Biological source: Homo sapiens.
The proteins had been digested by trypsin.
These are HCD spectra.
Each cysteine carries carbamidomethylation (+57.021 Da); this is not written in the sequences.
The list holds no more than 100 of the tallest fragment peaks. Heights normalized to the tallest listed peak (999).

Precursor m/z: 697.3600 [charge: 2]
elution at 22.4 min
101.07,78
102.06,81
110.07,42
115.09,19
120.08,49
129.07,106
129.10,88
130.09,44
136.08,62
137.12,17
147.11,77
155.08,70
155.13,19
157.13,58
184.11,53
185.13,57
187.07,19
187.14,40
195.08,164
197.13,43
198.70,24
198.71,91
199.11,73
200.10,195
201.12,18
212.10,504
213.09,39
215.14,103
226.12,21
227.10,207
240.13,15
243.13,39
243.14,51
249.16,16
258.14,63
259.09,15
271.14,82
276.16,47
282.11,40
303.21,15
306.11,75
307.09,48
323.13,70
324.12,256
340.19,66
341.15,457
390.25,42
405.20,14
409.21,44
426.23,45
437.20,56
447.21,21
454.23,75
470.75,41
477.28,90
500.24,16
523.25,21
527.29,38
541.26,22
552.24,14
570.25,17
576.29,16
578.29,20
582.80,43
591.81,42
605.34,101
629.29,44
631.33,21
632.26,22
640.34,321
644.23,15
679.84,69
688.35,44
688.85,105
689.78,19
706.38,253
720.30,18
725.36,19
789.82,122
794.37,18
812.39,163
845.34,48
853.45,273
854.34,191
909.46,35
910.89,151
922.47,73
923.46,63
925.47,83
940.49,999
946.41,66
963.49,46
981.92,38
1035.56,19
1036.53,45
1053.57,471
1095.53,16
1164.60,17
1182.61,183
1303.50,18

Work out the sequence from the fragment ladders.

The precursor, m/z 697.3600 with charge state 2+, has neutral mass 1392.705 Da.

From the C-terminus, the y series, with water plus one proton (19.018) as its origin:
y1 147.11: +128.09 = K
y2 303.21: +156.10 = R
y3 390.25: +87.04 = S
y4 477.28: +87.03 = S
y5 605.34: +128.06 = Q
y6 706.38: +101.04 = T
y7 853.45: +147.07 = F
y8 940.49: +87.04 = S
y9 1053.57: +113.08 = L/I
y10 1182.61: +129.04 = E
Final y -> MH+: 211.10 = a gap (could be N + P, in either order)

The b ions, taken from the N-terminus, build up from a proton (1.007):
b2 212.10: +211.09 = a gap (could be N + P, in either order)
b3 341.15: +129.05 = E
b4 454.23: +113.08 = L/I
b5 541.26: +87.03 = S

Partial sequence: {211.09}ELSFTQSSRK. Read L as L or I.

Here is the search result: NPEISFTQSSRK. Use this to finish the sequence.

NP accounts for the 211.09 gap (calc. 211.096).
Whole peptide: calculated 1392.700 Da, measured 1392.705.

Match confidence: 99%
Peaks accounted for:
y1: 147.11
y2: 303.21
y3: 390.25
y4: 477.28
y5: 605.34
y6: 706.38
y7: 853.45
y8: 940.49
y8²⁺: 470.75
y9: 1053.57
y9²⁺: 527.29
y10: 1182.61
y10²⁺: 591.81
y11²⁺: 640.34
b2: 212.10
b3: 341.15
b4: 454.23
b5: 541.26
y1-H2O: 129.10
y1-NH3: 130.09
y8-H2O: 922.47
y8-NH3: 923.46
y9-H2O: 1035.56
y9-NH3: 1036.53
y10-H2O: 1164.60
y10-H2O²⁺: 582.80
y11-H2O²⁺: 631.33
b2-NH3: 195.08
b3-H2O: 323.13
b3-NH3: 324.12
b4-NH3: 437.20
b5-H2O: 523.25
a2: 184.11
a4: 426.23
p-H2O²⁺: 688.35
p-NH3²⁺: 688.85
internal-PE-CO: 199.11
internal-IS: 201.12
internal-EI-CO: 215.14
internal-PE: 227.10
internal-EI: 243.13
internal-PEI: 340.19
immonium Q: 101.07
immonium E: 102.06
immonium F: 120.08